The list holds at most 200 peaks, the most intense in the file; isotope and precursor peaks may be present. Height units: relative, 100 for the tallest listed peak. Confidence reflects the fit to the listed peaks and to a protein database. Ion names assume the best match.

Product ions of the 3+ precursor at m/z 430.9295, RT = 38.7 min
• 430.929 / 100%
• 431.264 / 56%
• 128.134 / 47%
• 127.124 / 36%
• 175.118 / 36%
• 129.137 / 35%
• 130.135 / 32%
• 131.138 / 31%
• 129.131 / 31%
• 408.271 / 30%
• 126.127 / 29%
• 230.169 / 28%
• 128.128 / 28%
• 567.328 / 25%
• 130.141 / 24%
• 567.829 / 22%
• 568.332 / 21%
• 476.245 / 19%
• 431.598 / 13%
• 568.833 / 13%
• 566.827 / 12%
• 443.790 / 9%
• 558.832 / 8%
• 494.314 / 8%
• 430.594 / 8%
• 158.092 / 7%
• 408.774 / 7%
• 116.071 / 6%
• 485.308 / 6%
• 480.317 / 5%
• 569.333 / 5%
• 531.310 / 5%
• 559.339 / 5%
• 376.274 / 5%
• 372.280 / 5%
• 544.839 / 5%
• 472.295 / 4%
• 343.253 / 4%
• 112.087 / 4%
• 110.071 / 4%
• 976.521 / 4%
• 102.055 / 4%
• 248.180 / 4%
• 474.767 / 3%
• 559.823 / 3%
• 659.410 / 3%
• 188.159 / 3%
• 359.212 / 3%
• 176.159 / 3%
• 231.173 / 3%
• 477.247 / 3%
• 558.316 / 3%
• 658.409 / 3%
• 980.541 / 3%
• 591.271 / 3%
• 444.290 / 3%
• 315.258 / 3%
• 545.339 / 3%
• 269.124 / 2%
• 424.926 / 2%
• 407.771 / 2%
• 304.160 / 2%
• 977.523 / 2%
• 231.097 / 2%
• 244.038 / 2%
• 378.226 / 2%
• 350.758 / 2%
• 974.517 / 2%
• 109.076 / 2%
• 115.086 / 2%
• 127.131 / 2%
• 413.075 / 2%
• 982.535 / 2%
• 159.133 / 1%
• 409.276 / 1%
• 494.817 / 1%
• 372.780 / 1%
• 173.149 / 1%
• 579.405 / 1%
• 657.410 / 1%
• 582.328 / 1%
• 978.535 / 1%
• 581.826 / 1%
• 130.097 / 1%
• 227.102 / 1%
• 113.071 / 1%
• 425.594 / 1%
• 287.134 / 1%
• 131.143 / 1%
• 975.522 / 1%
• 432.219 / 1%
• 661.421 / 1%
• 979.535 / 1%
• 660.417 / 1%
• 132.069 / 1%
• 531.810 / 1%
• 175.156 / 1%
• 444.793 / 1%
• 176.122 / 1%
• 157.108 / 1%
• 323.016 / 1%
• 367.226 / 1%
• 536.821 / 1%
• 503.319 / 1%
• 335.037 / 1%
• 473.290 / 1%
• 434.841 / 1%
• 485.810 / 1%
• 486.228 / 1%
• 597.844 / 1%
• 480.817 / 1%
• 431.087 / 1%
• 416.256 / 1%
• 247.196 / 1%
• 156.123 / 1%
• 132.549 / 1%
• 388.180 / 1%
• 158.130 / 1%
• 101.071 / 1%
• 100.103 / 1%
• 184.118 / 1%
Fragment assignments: {"175.118": "y1+ +R", "304.160": "y2+ +E", "476.245": "y4+ +AT", "591.271": "y5+ +D", "474.767": "y6++ +K(tmt)", "343.253": "b1+ +(tmt)-L", "350.758": "b2++ +K(tmt)", "408.271": "b3++ +D", "443.790": "b4++ +A", "494.314": "b5++ +T", "558.832": "b6++ +E", "157.108": "y1-H2O+", "158.092": "y1-NH3+", "287.134": "y2-NH3+", "388.180": "y3-NH3+", "485.308": "b5-H2O++", "315.258": "a1+", "424.926": "p-H2O+++", "430.929": "p+++", "231.097": "int(TE)", "473.290": "int(K(tmt)D)", "102.055": "Imm-E", "112.087": "Imm-R-NH3", "230.169": "tag ion", "126.127": "reporter ion", "127.124": "reporter ion", "127.131": "reporter ion", "128.128": "reporter ion", "128.134": "reporter ion", "129.131": "reporter ion", "129.137": "reporter ion", "130.135": "reporter ion", "130.141": "reporter ion", "131.138": "reporter ion", "131.143": "reporter ion", "176.122": "y1+ iso1", "231.173": "tag ion iso1", "408.774": "b3++ iso1", "409.276": "b3++ iso2", "431.264": "p+++ iso1", "431.598": "p+++ iso2", "444.290": "b4++ iso1", "444.793": "b4++ iso2", "477.247": "y4+ iso1", "485.810": "b5-H2O++ iso1", "494.817": "b5++ iso1", "559.339": "b6++ iso1"}
Suggested sequence: (tmt)-LK(tmt)DATER (confidence 98%)
Chemical formula: C50[13C]8H101N13[15N]2O17; Monoisotopic mass: 1289.7709 Da; Intensity explained: 74%; Cleavages seen: 6 of 6; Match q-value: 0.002; Source protein: Microtubule-actin cross-linking factor 1, isoforms 1/2/3/4 (Macf1, Q9QXZ0); Location: 3935-3941; Observed mass: 1289.767 Da; Residues whose order the peaks leave open: none

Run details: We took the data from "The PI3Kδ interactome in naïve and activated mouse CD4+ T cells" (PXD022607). The sample is from Mus musculus. The sample was digested using trypsin. Acquired on Q Exactive Plus with HCD.